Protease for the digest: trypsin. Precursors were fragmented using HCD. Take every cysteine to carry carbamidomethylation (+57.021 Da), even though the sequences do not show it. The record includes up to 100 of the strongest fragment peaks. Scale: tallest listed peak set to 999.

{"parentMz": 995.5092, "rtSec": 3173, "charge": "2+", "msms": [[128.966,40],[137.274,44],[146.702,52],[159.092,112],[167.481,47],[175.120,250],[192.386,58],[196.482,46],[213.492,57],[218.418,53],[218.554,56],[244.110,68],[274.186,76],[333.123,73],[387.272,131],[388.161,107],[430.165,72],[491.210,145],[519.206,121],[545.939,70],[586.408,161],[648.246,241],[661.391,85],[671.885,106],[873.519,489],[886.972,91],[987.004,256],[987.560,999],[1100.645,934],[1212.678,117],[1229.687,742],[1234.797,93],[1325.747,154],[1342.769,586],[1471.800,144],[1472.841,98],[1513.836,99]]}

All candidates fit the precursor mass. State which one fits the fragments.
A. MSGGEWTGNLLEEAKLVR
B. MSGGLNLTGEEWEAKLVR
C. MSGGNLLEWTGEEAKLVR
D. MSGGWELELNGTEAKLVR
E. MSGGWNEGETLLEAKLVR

Best fit: D

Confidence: confident, 99%
Matched peaks:
159.092	immonium W
175.120	y1
244.110	int(GW)
274.186	y2
333.123	b4
387.272	y3
388.161	int(SGGW)
491.210	a5
519.206	b5
586.408	y5
648.246	b6
671.885	y12++
873.519	y8
987.004	parent-NH3++
987.560	y9
1100.645	y10
1229.687	y11
1325.747	y12-NH3
1342.769	y12
1471.800	y13